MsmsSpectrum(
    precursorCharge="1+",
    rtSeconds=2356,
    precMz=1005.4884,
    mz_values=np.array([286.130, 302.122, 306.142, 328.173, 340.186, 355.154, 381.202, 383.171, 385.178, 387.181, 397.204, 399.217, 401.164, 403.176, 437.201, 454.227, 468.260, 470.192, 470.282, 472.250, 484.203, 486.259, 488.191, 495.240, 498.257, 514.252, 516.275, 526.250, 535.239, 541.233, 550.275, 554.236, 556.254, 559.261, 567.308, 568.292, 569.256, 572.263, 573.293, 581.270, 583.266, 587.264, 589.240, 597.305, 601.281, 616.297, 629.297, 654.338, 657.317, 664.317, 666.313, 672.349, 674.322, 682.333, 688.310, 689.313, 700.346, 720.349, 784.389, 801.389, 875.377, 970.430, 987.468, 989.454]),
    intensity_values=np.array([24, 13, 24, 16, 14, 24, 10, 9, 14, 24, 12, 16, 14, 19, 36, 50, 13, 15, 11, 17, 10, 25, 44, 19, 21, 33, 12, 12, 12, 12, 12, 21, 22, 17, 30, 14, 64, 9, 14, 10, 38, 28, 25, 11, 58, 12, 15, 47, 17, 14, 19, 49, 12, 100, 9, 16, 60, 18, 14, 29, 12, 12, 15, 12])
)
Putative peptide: GEVIDSVTW
Assignment confidence: 99%
PTMs: none; Elemental formula: C45H68N10O16; Calculated monoisotopic mass: 1004.4815 Da; Precursor error: -0.4 ppm; Intensity explained: 36%; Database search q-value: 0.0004; Protein match: Heparanase (HPSE, Q9Y251); Location: 287-295; Residues whose order the peaks leave open: G1-V3
Labelled peaks: 286.130 -> b3; 306.142 -> y2; 381.202 -> b4-H2O; 399.217 -> b4; 403.176 -> int DSVT; 514.252 -> b5; 583.266 -> b6-H2O; 589.240 -> y5-H2O; 601.281 -> b6; 672.349 -> a7; 682.333 -> b7-H2O; 700.346 -> b7; 720.349 -> y6; 801.389 -> b8; 987.468 -> precursor-H2O

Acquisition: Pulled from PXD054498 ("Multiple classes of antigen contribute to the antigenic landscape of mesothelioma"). In terms of species, the sample is from Homo sapiens. The study maps the HLA class I immunopeptidome of mesothelioma to find candidate vaccine antigens such as cancer-testis antigens, endogenous retrovirus peptides and modified peptides. This deposit holds four pleural effusion cell samples, one per patient with epithelioid mesothelioma, each analysed once; there is no control group. Pleural effusion cells lysed; HLA class I complexes immunoprecipitated with W6/32 on Protein A resin, eluted with 10% acetic acid, filtered through a 5 kDa cutoff; Evosep One Whisper 20 SPD, timsTOF Pro 2 DDA with iRT peptides. The sample: material: pleural effusion cells; clinical group: epithelioid malignant pleural mesothelioma; extract: HLA class I peptides (W6/32 immunoprecipitation). The peptides went into the measurement without being digested by a protease. The experiment used Bruker Daltonics timsTOF series as its mass spectrometer.